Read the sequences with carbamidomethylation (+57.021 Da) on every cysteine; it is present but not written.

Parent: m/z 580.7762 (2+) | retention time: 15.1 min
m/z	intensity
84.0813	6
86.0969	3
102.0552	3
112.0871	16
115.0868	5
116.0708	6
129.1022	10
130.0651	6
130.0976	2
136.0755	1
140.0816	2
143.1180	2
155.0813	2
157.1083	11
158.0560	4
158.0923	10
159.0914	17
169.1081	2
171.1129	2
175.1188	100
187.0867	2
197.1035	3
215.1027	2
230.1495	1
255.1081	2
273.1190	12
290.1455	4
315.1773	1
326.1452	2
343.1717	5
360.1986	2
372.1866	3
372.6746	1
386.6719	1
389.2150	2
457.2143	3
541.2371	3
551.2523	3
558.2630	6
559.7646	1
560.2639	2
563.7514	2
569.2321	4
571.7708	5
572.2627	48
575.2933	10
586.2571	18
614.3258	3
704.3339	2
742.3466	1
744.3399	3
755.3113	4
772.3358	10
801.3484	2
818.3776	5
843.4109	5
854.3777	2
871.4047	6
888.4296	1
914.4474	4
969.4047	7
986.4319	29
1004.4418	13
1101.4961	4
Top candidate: RGENEWVDR
Estimated confidence: 99%
Alternative assignments: none in contention
PTMs: none
Elemental formula: C48H73N17O17
Mass error: +0.7 ppm
Explained intensity: 81%
Protein: Elongation factor Tu (tuf, B5Y989)
Taxon: Coprothermobacter proteolyticus
Fragment annotation: [(175.1188, "y1"), (290.1455, "y2"), (389.2150, "y3"), (575.2933, "y4"), (704.3339, "y5"), (818.3776, "y6"), (1004.4418, "y8"), (343.1717, "b3"), (457.2143, "b4"), (586.2571, "b5"), (772.3358, "b6"), (386.6719, "b6^2+"), (871.4047, "b7"), (986.4319, "b8"), (157.1083, "y1-H2O"), (158.0923, "y1-NH3"), (273.1190, "y2-NH3"), (372.1866, "y3-NH3"), (558.2630, "y4-NH3"), (801.3484, "y6-NH3"), (197.1035, "b2-NH3"), (326.1452, "b3-NH3"), (569.2321, "b5-NH3"), (755.3113, "b6-NH3"), (854.3777, "b7-NH3"), (969.4047, "b8-NH3"), (315.1773, "a3"), (744.3399, "a6"), (843.4109, "a7"), (571.7708, "prec-H2O^2+"), (572.2627, "prec-NH3^2+"), (215.1027, "int. VD"), (102.0552, "immonium E"), (112.0871, "immonium R-NH3"), (159.0914, "immonium W")]

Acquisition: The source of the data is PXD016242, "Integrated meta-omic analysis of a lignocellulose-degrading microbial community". Experimental condition: organism: SEM1b microbial consortium (Ruminiclostridium thermocellum, Coprothermobacter proteolyticus, Methanothermobacter thermautotrophicus and others); material: cells from culture; medium: spruce cellulose medium; time: 23 h. Cleavage enzyme: trypsin. Data were collected with HCD fragmentation on Q Exactive.